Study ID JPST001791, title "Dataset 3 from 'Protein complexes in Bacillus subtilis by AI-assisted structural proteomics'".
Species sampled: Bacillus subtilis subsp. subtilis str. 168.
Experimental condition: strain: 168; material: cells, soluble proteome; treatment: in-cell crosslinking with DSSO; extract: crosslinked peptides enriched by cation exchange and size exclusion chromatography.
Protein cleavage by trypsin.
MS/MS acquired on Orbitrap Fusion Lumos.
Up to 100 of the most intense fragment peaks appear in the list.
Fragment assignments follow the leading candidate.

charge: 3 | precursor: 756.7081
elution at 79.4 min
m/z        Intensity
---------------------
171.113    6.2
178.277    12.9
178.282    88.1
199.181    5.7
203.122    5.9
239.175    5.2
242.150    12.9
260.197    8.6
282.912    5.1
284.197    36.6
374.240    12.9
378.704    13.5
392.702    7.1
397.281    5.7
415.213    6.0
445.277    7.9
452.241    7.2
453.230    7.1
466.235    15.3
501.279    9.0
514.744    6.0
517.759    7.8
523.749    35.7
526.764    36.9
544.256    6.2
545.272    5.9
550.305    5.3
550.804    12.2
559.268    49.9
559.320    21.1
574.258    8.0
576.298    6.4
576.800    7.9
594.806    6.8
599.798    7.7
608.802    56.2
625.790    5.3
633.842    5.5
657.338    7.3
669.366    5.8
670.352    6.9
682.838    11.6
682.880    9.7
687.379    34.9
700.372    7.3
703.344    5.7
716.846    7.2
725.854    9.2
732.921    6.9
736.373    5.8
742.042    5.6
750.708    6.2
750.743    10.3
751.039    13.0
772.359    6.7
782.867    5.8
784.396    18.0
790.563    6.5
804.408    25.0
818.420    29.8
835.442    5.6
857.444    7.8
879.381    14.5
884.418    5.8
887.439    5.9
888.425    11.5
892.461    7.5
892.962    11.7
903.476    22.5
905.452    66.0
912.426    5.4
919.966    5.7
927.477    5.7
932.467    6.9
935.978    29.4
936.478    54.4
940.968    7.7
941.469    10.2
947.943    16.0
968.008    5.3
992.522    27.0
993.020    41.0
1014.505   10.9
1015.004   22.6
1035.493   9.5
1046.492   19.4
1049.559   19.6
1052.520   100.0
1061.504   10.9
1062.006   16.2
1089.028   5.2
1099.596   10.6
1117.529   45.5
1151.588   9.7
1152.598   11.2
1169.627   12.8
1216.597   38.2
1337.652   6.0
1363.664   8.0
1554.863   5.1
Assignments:
y2 260.197
y3 374.240
y4 445.277
y5 559.320
y6 687.379
y7 818.420
y8 905.452
y8(2+) 453.230
y9 1052.520
y9(2+) 526.764
y10 1151.588
y10(2+) 576.298
y12 1337.652
b5 574.258
b7 784.396
b7(2+) 392.702
b8(2+) 466.235
b9 1046.492
b9(2+) 523.749
b10 1117.529
b10(2+) 559.268
b11 1216.597
b11(2+) 608.802
b12 1363.664
b13(2+) 725.854
b16(2+) 912.426
b17(2+) 947.943
b19(2+) 1061.504
y6-NH3 670.352
y8-H2O 887.439
y8-NH3 888.425
y9-NH3 1035.493
y9-H2O(2+) 517.759
b9-H2O(2+) 514.744
b11-H2O(2+) 599.798
b13-H2O(2+) 716.846
b14-NH3(2+) 782.867
precursor-H2O(3+) 750.708
precursor-NH3(3+) 751.039
int AV 171.113
y10(2+) 13C 576.800
b19(2+) 13C 1062.006
y10 13C 1152.598
ID: DTSRNPLFDAVFSMQNANIK
Est. probability: 0.99
PTMs: none
Elemental formula: C98H154N28O32S
Mass error: +0.9 ppm
Protein's organism: Bacillus subtilis
Observed mass: 2267.102 Da